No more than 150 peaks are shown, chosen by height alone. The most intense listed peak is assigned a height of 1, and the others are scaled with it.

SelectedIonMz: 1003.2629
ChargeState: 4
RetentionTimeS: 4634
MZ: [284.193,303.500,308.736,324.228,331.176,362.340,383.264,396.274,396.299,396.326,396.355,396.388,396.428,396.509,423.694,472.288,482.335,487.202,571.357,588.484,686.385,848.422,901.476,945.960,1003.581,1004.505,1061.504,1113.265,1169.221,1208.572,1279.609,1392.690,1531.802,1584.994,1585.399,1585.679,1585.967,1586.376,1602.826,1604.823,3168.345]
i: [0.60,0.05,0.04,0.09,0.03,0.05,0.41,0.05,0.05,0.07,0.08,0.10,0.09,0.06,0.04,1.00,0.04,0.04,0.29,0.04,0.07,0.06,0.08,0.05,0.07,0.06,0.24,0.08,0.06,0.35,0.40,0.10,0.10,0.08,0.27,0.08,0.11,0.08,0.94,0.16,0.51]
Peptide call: [+57.0215]-LLVVSDPLSDHQAVYEANSVNVPLIAFC[+57.0215]NTDVPLSR
Match confidence: low, 40%
Not ruled out: none in contention
Neutral mass: 4009.022 Da
Labelled peaks:
  472.288 y(4)+
  571.357 y(5)+
  686.385 y(6)+
  901.476 y(8)+
  1061.504 y(9)+
  1208.572 y(10)+
  1279.609 y(11)+
  1392.690 y(12)+
  1602.826 y(14)+
  284.193 b(2)+
  383.264 b(3)+
  482.335 b(4)+
  1531.802 b(14)+
  324.228 PLI internal

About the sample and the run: The sample was taken from Schistosoma mansoni. Sample details: material: esophageal fragment; time: adult, 45 days after mouse infection. For digestion, trypsin was used.